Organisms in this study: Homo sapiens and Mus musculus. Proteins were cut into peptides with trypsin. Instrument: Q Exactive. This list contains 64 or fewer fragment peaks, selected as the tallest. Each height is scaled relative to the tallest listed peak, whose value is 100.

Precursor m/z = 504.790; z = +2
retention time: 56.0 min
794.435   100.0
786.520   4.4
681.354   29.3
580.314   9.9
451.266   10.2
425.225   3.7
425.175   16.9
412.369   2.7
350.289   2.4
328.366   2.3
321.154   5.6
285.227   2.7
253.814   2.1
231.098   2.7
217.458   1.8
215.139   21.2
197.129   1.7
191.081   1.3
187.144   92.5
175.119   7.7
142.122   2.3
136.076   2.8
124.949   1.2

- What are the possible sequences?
  TILTEIYR
How sure: 99%

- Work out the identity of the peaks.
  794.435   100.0 [y6]
786.520   4.4 [?]
681.354   29.3 [y5]
580.314   9.9 [y4]
451.266   10.2 [y3]
425.225   3.7 [?]
425.175   16.9 [?]
412.369   2.7 [?]
350.289   2.4 [?]
328.366   2.3 [?]
321.154   5.6 [y2-NH3]
285.227   2.7 [?]
253.814   2.1 [?]
231.098   2.7 [internal TE]
217.458   1.8 [?]
215.139   21.2 [b2]
197.129   1.7 [b2-H2O]
191.081   1.3 [?]
187.144   92.5 [a2]
175.119   7.7 [y1]
142.122   2.3 [?]
136.076   2.8 [immonium Y]
124.949   1.2 [?]

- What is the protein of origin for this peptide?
  Ras-related protein Rab-11A (RAB11A, P62491, Homo sapiens), residues 167 to 174.